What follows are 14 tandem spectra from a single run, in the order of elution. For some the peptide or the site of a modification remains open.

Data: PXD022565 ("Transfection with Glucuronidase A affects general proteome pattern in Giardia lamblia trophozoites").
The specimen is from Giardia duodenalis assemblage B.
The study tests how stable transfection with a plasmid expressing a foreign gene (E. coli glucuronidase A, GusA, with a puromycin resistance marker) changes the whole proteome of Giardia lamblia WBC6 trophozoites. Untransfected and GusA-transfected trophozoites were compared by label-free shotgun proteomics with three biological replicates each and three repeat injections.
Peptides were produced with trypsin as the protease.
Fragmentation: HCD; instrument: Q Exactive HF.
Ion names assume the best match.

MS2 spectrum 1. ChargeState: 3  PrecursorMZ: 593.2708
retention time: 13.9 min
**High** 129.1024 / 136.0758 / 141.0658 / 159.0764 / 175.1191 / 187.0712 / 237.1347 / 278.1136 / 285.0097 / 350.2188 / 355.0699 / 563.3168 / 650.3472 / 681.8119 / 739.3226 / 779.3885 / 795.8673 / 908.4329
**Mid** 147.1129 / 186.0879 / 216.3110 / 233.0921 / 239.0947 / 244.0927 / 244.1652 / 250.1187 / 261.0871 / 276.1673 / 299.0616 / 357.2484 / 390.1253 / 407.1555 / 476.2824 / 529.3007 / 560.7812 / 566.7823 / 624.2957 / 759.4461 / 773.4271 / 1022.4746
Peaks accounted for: 175.1191 y1, 759.4461 y6, 566.7823 y9++, 624.2957 y10++, 681.8119 y11++, 739.3226 y12++, 795.8673 y13++, 187.0712 b2, 159.0764 a2
Proposed peptide: GELDDDDEEAKEQKR picked at isotope +1, 0.99
Molecular formula: C70H113N21O33
Intensity explained: 23%
Measured neutral mass: 1776.791 Da (M+1 peak)

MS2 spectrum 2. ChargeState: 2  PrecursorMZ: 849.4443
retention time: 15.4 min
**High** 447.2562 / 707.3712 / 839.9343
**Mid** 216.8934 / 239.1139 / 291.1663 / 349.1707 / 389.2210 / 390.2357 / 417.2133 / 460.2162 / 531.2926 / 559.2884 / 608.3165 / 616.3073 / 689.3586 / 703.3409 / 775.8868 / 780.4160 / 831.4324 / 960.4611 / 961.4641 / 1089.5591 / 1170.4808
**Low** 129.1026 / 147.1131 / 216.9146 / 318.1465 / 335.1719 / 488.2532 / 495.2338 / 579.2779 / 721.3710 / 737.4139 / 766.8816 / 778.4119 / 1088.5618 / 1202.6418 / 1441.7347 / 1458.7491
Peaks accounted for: 147.1131 y1, 349.1707 y3, 960.4611 y9, 1088.5618 y10, 239.1139 b2, 495.2338 b4, 608.3165 b5, 129.1026 y1-H2O, 766.8816 b14-NH3++, 839.9343 precursor-NH3++, 961.4641 y9 isotope, 1089.5591 y10 isotope
Proposed peptide: HTQQIKPLSQADSDK picked at isotope +2, 0.45; else HTQQIKPLSQ(+0.98)ADSDK picked at isotope +1, 0.40
Measured neutral mass: 1696.874 Da (M+2 peak)

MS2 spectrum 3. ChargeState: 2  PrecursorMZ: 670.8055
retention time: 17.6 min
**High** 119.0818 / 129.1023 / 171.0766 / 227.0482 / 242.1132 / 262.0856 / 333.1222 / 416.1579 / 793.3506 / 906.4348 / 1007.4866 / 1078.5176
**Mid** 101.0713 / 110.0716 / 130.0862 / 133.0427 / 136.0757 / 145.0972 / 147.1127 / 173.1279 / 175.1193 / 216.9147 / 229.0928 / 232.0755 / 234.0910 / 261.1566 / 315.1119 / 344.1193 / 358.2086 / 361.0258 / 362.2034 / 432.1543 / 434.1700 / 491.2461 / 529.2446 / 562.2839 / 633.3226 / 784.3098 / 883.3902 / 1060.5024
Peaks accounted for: 147.1127 y1, 261.1566 y2, 362.2034 y3, 491.2461 y4, 562.2839 y5, 633.3226 y6, 793.3506 y7, 906.4348 y8, 1007.4866 y9, 1078.5176 y10, 262.0856 b2, 333.1222 b3, 434.1700 b4, 129.1023 y1-H2O, 130.0862 y1-NH3, 1060.5024 y10-H2O, 315.1119 b3-H2O, 416.1579 b4-H2O, 529.2446 b5-H2O, 234.0910 a2, 232.0755 int C(+57.02)A, 432.1543 int C(+57.02)AAE, 133.0427 immonium C(cam)
Proposed peptide: TC(+57.02)ATIC(+57.02)AAETNK picked at isotope +1, 0.99
Molecular formula: C52H90N16O21S2
Intensity explained: 62%
Measured neutral mass: 1339.596 Da (M+1 peak)

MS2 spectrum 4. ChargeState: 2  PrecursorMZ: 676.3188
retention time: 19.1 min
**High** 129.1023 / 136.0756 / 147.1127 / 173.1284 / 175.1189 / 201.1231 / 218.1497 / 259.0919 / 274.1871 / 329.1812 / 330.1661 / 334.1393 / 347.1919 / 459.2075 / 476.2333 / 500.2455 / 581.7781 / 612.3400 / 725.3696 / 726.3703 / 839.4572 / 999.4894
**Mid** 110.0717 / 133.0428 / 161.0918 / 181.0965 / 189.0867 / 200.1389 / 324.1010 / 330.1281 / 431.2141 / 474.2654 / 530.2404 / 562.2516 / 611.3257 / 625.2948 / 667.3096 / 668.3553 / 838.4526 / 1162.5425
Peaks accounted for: 175.1189 y1, 274.1871 y2, 474.2654 y4, 611.3257 y5, 725.3696 y6, 838.4526 y7, 189.0867 b2, 334.1393 b3-H2O, 161.0918 a2, 110.0717 immonium H, 133.0428 immonium C(cam), 136.0756 immonium Y, 726.3703 y6 isotope, 839.4572 y7 isotope
Proposed peptide: TSYC(+57.02)INHAEVR picked at isotope +2, 0.99
Molecular formula: C56H88N18O19S
Intensity explained: 36%
Measured neutral mass: 1350.623 Da (M+2 peak)

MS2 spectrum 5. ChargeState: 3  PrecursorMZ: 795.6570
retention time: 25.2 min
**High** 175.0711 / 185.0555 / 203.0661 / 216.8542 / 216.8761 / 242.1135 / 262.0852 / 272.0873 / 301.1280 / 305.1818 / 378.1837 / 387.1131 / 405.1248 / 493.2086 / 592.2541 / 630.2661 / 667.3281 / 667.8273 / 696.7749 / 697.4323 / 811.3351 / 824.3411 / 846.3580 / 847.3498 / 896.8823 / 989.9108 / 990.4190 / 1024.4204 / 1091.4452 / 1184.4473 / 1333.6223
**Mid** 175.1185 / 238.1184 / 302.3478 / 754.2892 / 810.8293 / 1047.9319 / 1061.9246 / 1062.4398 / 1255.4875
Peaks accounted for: 378.1837 y3, 493.2086 y4, 630.2661 y5, 824.3411 y7, 1024.4204 y9, 1184.4473 y10, 1255.4875 y11, 696.7749 y12++, 754.2892 y13++, 810.8293 y14++, 846.3580 y15++, 896.8823 y16++, 989.9108 y17++, 203.0661 b2, 405.1248 b4, 185.0555 b2-H2O, 272.0873 b3-H2O, 387.1131 b4-H2O, 175.0711 a2, 811.3351 y14++ isotope, 990.4190 y17++ isotope
Proposed peptide: DSSDWTALDHAC(+57.02)AEGHHDC(+57.02)AK picked at isotope +2, 0.99
Molecular formula: C96H139N31O37S2
Intensity explained: 61%
Measured neutral mass: 2383.949 Da (M+2 peak)

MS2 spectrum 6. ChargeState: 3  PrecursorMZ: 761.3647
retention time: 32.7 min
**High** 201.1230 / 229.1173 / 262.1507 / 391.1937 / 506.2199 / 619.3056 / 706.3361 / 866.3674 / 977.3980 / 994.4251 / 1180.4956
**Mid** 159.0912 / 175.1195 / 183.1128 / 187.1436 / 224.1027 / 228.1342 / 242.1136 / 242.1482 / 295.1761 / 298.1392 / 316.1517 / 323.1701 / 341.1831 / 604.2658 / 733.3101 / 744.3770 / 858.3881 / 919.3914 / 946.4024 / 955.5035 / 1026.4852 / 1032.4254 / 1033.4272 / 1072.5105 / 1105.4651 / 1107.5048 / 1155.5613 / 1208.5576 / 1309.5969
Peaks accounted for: 175.1195 y1, 262.1507 y2, 391.1937 y3, 506.2199 y4, 619.3056 y5, 706.3361 y6, 866.3674 y7, 994.4251 y8, 1107.5048 y9, 1208.5576 y10, 1309.5969 y11, 1026.4852 y18++, 229.1173 b2, 316.1517 b3, 858.3881 b8, 977.3980 y8-NH3, 298.1392 b3-H2O, 1155.5613 b11-H2O, 201.1230 a2, 242.1482 int LQ
Proposed peptide: LDSANNDKITTLQC(+57.02)SLDESR picked at isotope +2, 0.99
Molecular formula: C91H154N28O38S
Intensity explained: 66%
Measured neutral mass: 2281.072 Da (M+2 peak)

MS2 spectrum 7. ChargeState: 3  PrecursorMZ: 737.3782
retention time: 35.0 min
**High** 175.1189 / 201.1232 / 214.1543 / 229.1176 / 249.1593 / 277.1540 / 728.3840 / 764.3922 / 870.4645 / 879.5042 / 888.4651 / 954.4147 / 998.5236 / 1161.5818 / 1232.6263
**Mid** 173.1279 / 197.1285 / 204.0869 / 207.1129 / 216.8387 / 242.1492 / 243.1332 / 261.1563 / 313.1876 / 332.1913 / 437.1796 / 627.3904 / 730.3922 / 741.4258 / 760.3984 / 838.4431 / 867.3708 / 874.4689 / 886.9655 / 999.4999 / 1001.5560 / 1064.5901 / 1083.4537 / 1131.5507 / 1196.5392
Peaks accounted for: 764.3922 y7, 730.3922 y14++, 838.4431 y16++, 886.9655 y17++, 277.1540 b2, 437.1796 b3, 201.1232 y2-NH3, 874.4689 y8-H2O, 249.1593 a2, 313.1876 int KPS
Proposed peptide: YIC(+57.02)PTDGPVSNLKPSQSFAK picked at isotope +1, 0.75
Measured neutral mass: 2209.113 Da (M+1 peak)

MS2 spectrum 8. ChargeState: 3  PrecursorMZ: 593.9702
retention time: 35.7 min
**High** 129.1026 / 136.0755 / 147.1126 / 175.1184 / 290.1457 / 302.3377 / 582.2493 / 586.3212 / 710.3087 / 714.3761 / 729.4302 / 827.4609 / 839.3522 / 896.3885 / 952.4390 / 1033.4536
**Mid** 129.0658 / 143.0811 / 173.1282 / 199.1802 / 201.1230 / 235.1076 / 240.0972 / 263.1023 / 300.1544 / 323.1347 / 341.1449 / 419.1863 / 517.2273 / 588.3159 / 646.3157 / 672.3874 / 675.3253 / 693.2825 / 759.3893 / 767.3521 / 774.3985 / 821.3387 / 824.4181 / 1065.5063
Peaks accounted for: 290.1457 y2, 419.1863 y3, 582.2493 y4, 710.3087 y5, 839.3522 y6, 952.4390 y7, 1065.5063 y8, 586.3212 b5, 714.3761 b6, 827.4609 b7, 693.2825 y5-NH3, 821.3387 y6-H2O, 173.1282 int SI-CO, 201.1230 int SI, 136.0755 immonium Y
Proposed peptide: KEQSIQLLEQYERD picked at isotope +1, 0.99
Molecular formula: C76H123N21O28
Intensity explained: 48%
Measured neutral mass: 1778.889 Da (M+1 peak)

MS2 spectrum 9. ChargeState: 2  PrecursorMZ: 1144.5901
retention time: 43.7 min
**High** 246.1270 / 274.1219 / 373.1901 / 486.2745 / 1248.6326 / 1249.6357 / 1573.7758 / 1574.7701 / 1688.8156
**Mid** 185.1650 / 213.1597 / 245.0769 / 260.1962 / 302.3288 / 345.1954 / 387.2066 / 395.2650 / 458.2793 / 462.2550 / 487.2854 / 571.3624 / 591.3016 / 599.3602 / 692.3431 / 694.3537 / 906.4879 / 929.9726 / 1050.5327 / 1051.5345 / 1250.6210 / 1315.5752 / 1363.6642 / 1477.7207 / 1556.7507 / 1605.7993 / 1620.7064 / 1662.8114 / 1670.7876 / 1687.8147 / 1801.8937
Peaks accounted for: 260.1962 y2, 462.2550 y4, 591.3016 y5, 692.3431 y6, 906.4879 y8, 1050.5327 y10, 1248.6326 y12, 1573.7758 y15, 1687.8147 y16, 274.1219 b2, 373.1901 b3, 486.2745 b4, 599.3602 b5, 1556.7507 y15-NH3, 1670.7876 y16-NH3, 1363.6642 b13-NH3, 246.1270 a2, 345.1954 a3, 458.2793 a4, 571.3624 a5, 185.1650 int LV-CO, 213.1597 int LV, 1051.5345 y10 isotope, 1249.6357 y12 isotope, 1574.7701 y15 isotope, 1688.8156 y16 isotope
Proposed peptide: C(+57.02)LVLINPNNPTGSTLTESDIK picked at isotope +2, 0.90
Molecular formula: C97H164N26O35S
Intensity explained: 83%
Measured neutral mass: 2287.166 Da (M+2 peak)

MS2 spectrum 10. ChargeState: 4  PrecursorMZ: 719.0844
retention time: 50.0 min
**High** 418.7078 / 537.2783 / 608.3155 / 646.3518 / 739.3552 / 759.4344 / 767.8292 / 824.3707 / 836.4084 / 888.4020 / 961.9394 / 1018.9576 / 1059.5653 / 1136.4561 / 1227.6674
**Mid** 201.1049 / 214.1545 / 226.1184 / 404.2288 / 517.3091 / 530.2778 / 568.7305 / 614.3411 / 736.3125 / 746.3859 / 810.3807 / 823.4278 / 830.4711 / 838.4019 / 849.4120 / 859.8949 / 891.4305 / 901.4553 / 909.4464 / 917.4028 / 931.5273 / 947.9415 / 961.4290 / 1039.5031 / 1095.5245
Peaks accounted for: 537.2783 y4, 608.3155 y5, 739.3552 y6, 836.4084 y7, 418.7078 y7++, 1136.4561 b9, 568.7305 b9++, 767.8292 b13++, 824.3707 b14++, 859.8949 b15++, 888.4020 b16++, 961.9394 b17++, 1018.9576 b18++
Proposed peptide: YDDARDERDPPGFLAGFNPMASFQR picked at isotope +1, 0.90
Molecular formula: C126H182N36O40S
Intensity explained: 56%
Measured neutral mass: 2872.308 Da (M+1 peak)

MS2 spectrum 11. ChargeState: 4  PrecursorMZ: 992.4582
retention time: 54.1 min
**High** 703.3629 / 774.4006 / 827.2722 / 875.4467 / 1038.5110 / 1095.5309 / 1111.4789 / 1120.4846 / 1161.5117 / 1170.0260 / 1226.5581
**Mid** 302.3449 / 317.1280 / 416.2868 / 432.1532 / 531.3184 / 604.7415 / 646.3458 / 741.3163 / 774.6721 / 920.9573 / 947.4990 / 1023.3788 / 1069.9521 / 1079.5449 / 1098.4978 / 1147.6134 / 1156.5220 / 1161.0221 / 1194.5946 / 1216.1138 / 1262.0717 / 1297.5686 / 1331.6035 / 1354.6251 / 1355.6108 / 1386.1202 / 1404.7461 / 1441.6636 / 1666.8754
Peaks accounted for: 416.2868 y4, 531.3184 y5, 646.3458 y6, 703.3629 y7, 774.4006 y8, 875.4467 y9, 1038.5110 y10, 1095.5309 y11, 1194.5946 y12, 1354.6251 y13, 1441.6636 y14, 827.2722 b8, 604.7415 b12++, 1069.9521 b20++, 1120.4846 b21++, 1170.0260 b22++, 1226.5581 b23++, 1262.0717 b24++, 1111.4789 b21-H2O++, 1161.0221 b22-H2O++, 1161.5117 b22-NH3++, 317.1280 int C(+57.02)VG
Proposed peptide: DHGC(+57.02)NGGEPVNAFNFLHNTGTVLASC(+57.02)VGYTAGDDAVVK picked at isotope +3, 0.90
Molecular formula: C169H255N49O58S2
Intensity explained: 76%
Measured neutral mass: 3965.804 Da (M+3 peak)

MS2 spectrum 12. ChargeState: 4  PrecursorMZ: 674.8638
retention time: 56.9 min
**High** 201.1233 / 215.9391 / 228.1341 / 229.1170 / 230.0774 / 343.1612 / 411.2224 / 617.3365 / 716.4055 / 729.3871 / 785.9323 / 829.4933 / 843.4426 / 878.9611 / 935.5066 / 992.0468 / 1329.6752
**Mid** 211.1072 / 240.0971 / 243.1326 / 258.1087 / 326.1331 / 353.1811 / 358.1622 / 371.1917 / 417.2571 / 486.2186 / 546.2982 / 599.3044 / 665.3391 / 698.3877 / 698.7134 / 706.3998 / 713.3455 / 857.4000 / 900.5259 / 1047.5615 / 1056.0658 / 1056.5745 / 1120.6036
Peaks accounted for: 417.2571 y3, 546.2982 y4, 617.3365 y5, 716.4055 y6, 829.4933 y7, 900.5259 y8, 1329.6752 y12, 665.3391 y12++, 729.3871 y13++, 785.9323 y14++, 843.4426 y15++, 878.9611 y16++, 935.5066 y17++, 992.0468 y18++, 1056.0658 y19++, 1120.6036 y20++, 228.1341 b2, 343.1612 b3, 713.3455 b6, 698.3877 y6-H2O, 1047.5615 y19-NH3++, 211.1072 b2-NH3, 326.1331 b3-NH3, 201.1233 int DL-CO, 229.1170 int DL, 230.0774 int ND, 240.0971 int EQ-H2O, 243.1326 int LE, 258.1087 int EQ, 353.1811 int LEQ-H2O, 358.1622 int DLE, 371.1917 int LEQ, 486.2186 int DLEQ, 1056.5745 y19++ isotope
Proposed peptide: INDLEQLIADIKGENEALVAENKR picked at isotope +1, 0.99
Molecular formula: C115H195N33O41
Intensity explained: 90%
Measured neutral mass: 2695.426 Da (M+1 peak)

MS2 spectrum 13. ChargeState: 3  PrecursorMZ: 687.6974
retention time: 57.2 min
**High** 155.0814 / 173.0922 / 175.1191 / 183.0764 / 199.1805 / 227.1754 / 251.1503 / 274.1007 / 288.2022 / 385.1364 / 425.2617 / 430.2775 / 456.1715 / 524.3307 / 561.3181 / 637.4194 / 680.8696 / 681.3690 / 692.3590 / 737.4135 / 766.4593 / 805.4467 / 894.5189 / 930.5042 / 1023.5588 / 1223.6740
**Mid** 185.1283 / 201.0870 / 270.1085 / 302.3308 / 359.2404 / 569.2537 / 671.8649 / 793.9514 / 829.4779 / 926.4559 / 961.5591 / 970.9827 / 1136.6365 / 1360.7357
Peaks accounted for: 175.1191 y1, 288.2022 y2, 425.2617 y3, 524.3307 y4, 637.4194 y5, 766.4593 y6, 894.5189 y7, 1023.5588 y8, 1136.6365 y9, 1223.6740 y10, 1360.7357 y11, 680.8696 y11++, 737.4135 y12++, 793.9514 y13++, 829.4779 y14++, 930.5042 y16++, 201.0870 b2, 671.8649 y11-H2O++, 183.0764 b2-H2O, 270.1085 b3-H2O, 385.1364 b4-H2O, 456.1715 b5-H2O, 569.2537 b6-H2O, 173.0922 a2, 185.1283 int AI, 199.1805 int II-CO, 227.1754 int II, 251.1503 int IH, 681.3690 y11++ isotope
Proposed peptide: EASDAIIHSLEQELVHLR picked at isotope +1, 0.99
Molecular formula: C89H146N26O30
Intensity explained: 73%
Measured neutral mass: 2060.070 Da (M+1 peak)

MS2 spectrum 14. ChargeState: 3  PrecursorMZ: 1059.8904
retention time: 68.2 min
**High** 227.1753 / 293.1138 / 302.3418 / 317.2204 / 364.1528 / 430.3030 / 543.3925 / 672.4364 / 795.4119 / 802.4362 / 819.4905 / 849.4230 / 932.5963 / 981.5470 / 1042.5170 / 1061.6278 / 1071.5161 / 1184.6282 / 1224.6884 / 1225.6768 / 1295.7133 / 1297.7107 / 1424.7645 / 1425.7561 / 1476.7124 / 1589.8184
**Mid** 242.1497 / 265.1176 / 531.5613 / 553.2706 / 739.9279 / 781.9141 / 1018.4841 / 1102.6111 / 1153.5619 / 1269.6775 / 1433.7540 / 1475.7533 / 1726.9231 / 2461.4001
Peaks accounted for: 317.2204 y3, 430.3030 y4, 543.3925 y5, 672.4364 y6, 819.4905 y7, 932.5963 y8, 1061.6278 y9, 1224.6884 y10, 1295.7133 y11, 1424.7645 y12, 1475.7533 y26++, 227.1753 b2, 802.4362 b8, 1184.6282 b12, 1297.7107 b13, 1589.8184 b15, 795.4119 b15++, 265.1176 int YE-CO, 293.1138 int YE, 364.1528 int YEA, 1425.7561 y12 isotope
Proposed peptide: ILSSASSRPDGLLYEYEAYELFELIGIK picked at isotope +1, 0.99
Molecular formula: C147H226N32O46
Intensity explained: 58%
Measured neutral mass: 3176.649 Da (M+1 peak)